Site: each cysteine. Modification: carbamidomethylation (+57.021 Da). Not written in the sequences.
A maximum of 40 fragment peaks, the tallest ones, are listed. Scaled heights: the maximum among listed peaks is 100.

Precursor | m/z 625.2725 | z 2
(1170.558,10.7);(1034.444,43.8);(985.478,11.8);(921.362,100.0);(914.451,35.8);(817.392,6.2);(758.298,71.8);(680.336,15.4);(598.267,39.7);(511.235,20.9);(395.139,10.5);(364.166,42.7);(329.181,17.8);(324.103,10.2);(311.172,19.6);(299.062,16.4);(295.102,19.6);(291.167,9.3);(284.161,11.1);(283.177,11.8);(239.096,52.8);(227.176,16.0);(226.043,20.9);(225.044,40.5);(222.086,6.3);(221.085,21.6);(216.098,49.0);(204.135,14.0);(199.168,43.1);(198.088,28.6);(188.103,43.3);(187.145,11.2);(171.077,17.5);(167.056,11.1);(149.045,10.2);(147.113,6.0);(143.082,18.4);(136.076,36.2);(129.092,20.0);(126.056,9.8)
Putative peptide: NTLYCSFCGK
Conf.: secure
Molecular formula: C53H80N14O17S2
Theoretical neutral mass: 1248.5267 Da
Precursor mass error: +3.0 ppm
Explained intensity: 55%
Backbone bonds with an ion: 8 of 9
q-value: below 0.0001
Protein: ATP-dependent Clp protease ATP-binding subunit ClpX (clpX, Q9L7X5)
Position in protein: 13-22
Neutral mass: 1248.530 Da
Order not fixed by the main ion series: N1-T2
Identified fragments:
m/z 136.076: immonium Y
m/z 147.113: y1
m/z 188.103: a2
m/z 198.088: b2-H2O
m/z 204.135: y2
m/z 216.098: b2
m/z 311.172: b3-H2O
m/z 324.103: int(YC)
m/z 329.181: b3
m/z 364.166: y3
m/z 395.139: int(CSF)
m/z 511.235: y4
m/z 598.267: y5
m/z 758.298: y6
m/z 921.362: y7
m/z 1034.444: y8
Likely co-fragmented peptide: IIVDTYGGAAPHGGGAFSGK (3+), giving b2 227.176, y3 291.167, y8 680.336, y9 817.392, y10 914.451

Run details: Organism: Brucella abortus. Sample details: strain: 104-M; material: cells. The peptides result from digestion with trypsin. Recorded on Q Exactive.